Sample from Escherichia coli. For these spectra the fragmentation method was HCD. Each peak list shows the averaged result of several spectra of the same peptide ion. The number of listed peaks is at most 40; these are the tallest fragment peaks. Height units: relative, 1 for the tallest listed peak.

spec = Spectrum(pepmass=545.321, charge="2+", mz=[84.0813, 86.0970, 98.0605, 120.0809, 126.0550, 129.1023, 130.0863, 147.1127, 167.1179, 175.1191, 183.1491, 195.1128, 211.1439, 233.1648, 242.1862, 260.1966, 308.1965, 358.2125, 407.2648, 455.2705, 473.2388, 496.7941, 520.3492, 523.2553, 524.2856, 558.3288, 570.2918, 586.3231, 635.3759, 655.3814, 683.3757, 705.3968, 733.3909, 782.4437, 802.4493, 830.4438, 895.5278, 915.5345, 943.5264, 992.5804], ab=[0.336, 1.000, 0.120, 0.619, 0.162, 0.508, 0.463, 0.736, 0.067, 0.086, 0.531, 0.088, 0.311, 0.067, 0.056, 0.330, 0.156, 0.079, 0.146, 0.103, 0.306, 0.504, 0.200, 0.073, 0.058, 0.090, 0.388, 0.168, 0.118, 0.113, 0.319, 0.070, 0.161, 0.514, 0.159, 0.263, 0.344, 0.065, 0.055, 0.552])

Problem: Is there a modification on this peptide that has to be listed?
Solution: Modifications to report: none.

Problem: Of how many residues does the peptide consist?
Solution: Length: 9 residues.

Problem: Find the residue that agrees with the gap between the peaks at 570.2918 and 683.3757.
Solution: It works out to 113.0839, which fits leucine or isoleucine (L/I) (residue mass 113.0841).

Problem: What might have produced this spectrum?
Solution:
- PPLFDLFLK: very strong, 99%

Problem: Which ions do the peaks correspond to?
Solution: Imm-K-NH3 84.0813, Imm-L/I 86.0970, Imm-F 120.0809, y1-H2O 129.1023, y1-NH3 130.0863, y1 147.1127, a2 167.1179, internal PL-CO 183.1491, b2 195.1128, internal PL 211.1439, y2-H2O 242.1862, y2 260.1966, b3 308.1965, internal PLF 358.2125, y3 407.2648, internal PLFD 473.2388, y8^2 496.7941, y4 520.3492, internal FDLF 523.2553, b5 570.2918, internal PLFDL 586.3231, y5 635.3759, a6 655.3814, b6 683.3757, internal PLFDLF 733.3909, y6 782.4437, a7 802.4493, b7 830.4438, y7 895.5278, a8 915.5345, b8 943.5264, y8 992.5804

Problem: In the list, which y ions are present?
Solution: y1, y2, y3, y4, y5, y6, y7 and y8.